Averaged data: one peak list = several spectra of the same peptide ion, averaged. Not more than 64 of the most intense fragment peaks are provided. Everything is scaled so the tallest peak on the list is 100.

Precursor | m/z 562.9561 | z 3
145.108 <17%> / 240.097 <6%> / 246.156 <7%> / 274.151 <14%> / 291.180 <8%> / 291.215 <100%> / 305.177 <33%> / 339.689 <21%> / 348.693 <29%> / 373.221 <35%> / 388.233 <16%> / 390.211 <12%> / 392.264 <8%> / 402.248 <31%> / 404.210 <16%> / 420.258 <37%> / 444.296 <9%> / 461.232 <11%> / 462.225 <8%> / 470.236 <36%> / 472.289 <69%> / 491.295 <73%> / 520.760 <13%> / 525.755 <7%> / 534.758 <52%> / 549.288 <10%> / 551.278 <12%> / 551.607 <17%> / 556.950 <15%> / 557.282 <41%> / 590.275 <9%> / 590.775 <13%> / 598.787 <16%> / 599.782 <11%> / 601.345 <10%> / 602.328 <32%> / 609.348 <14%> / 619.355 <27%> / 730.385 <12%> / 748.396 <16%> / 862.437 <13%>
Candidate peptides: {"[iTRAQ4plex]-EVVHSENEQAEK[iTRAQ4plex]": "confident"}
Modified residues: an iTRAQ 4-plex tag on the N-terminus and an iTRAQ 4-plex tag on K12 | Calculated monoisotopic mass: 1685.8464 Da | Bonds covered: 11 of 11 | Stretches of unproven order: none
Explained peaks:
145.108 <17%> tag ion / 240.097 <6%> ? / 246.156 <7%> ? / 274.151 <14%> b1 / 291.180 <8%> ? / 291.215 <100%> y1 / 305.177 <33%> b4^2 / 339.689 <21%> b5-H2O^2 / 348.693 <29%> b5^2 / 373.221 <35%> b2 / 388.233 <16%> ? / 390.211 <12%> ? / 392.264 <8%> ? / 402.248 <31%> y2-H2O / 404.210 <16%> b6-H2O^2 / 420.258 <37%> y2 / 444.296 <9%> a3 / 461.232 <11%> b7-H2O^2 / 462.225 <8%> ? / 470.236 <36%> b7^2 / 472.289 <69%> b3 / 491.295 <73%> y3 / 520.760 <13%> ? / 525.755 <7%> b8-H2O^2 / 534.758 <52%> b8^2 / 549.288 <10%> ? / 551.278 <12%> ? / 551.607 <17%> ? / 556.950 <15%> prec-H2O^3 / 557.282 <41%> prec-NH3^3 / 590.275 <9%> b9-NH3^2 / 590.775 <13%> b9-NH3^2 M+1 / 598.787 <16%> b9^2 / 599.782 <11%> y9-NH3^2 / 601.345 <10%> y4-H2O / 602.328 <32%> y4-NH3 / 609.348 <14%> b4 / 619.355 <27%> y4 / 730.385 <12%> y5-H2O / 748.396 <16%> y5 / 862.437 <13%> y6

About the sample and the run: The material is from Plasmodium falciparum. The technique used to fragment the peptides was HCD.